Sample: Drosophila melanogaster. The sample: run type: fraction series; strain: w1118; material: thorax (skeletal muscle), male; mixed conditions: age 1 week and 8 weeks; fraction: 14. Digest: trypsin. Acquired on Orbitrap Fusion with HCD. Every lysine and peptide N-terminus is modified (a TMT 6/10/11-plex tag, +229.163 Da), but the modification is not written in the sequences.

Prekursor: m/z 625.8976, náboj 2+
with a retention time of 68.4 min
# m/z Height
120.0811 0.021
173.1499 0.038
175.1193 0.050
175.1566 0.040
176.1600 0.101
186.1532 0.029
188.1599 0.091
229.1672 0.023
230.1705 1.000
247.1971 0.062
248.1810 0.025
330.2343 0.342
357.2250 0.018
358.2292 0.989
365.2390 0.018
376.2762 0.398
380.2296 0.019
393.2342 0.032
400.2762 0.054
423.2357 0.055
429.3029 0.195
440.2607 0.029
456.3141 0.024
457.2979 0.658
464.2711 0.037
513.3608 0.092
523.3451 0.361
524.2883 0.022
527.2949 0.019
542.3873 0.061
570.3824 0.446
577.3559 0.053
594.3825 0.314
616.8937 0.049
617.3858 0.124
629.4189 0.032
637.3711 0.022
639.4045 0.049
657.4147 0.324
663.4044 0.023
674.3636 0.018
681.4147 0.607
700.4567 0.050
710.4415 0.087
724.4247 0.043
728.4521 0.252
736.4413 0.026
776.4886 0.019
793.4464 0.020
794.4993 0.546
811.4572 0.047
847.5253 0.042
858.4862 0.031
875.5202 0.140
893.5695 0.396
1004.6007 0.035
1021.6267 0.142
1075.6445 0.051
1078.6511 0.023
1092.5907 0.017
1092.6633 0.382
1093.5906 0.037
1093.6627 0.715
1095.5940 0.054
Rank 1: QVLSAFK [99%]
Molecular formula: C53[13C]8H101N11[15N]2O14; Theoretical neutral mass: 1249.7800 Da; Precursor error: +0.5 ppm; Intensity explained: 75%; Observed mass: 1249.781 Da
Ion assignments: 230.1705: tag ion, 358.2292: b1+, 457.2979: b2+, 681.4147: y4+, 794.4993: y5+, 570.3824: b3+, 376.2762: y1+, 893.5695: y6+, 523.3451: y2+, 330.2343: a1+, 657.4147: b4+, 594.3825: y3+, 728.4521: b5+, 429.3029: a2+, 875.5202: b6+, 617.3858: p-NH3++, 710.4415: b5-H2O+, 542.3873: a3+, 577.3559: y3-NH3+, 700.4567: a5+, 616.8937: p-H2O++, 639.4045: b4-H2O+, 847.5253: a6+, 629.4189: a4+, 858.4862: b6-NH3+, 663.4044: y4-H2O+, 120.0811: immonium F, 776.4886: y5-H2O+